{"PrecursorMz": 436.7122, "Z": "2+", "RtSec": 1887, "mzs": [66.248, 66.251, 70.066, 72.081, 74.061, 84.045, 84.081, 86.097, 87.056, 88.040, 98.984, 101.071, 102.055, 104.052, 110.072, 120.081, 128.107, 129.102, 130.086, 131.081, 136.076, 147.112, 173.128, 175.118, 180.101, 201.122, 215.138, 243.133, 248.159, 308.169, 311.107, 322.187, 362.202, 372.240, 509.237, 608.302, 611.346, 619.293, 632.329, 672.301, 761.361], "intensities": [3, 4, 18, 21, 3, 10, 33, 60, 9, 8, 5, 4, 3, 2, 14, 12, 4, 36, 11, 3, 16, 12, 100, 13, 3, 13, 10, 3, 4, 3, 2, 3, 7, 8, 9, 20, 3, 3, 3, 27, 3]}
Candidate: SIYM(ox)NTK
Match confidence: 0.99
Mods: oxidation on M4
Monoisotopic mass: 871.4110 Da
Share of listed intensity explained: 69%
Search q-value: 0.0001
Precursor neutral mass: 871.410 Da
Fragment assignments:
74.061  imm(T)
84.081  imm(K-NH3)
86.097  imm(L/I)
87.056  imm(N)
104.052  imm(M)
129.102  y1-H2O
130.086  y1-NH3
136.076  imm(Y)
147.112  y1
173.128  a2
201.122  b2
248.159  y2
311.107  internal-YM(ox)
362.202  y3
509.237  y4
608.302  y5-CH4SO
672.301  y5

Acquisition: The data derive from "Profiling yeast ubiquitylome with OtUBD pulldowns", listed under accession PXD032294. Sample species: Saccharomyces cerevisiae. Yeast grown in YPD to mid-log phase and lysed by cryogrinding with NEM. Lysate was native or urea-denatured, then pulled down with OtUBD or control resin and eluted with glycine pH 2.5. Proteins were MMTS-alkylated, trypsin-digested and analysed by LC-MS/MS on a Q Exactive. The protease used was trypsin. Acquisition was done on Q Exactive.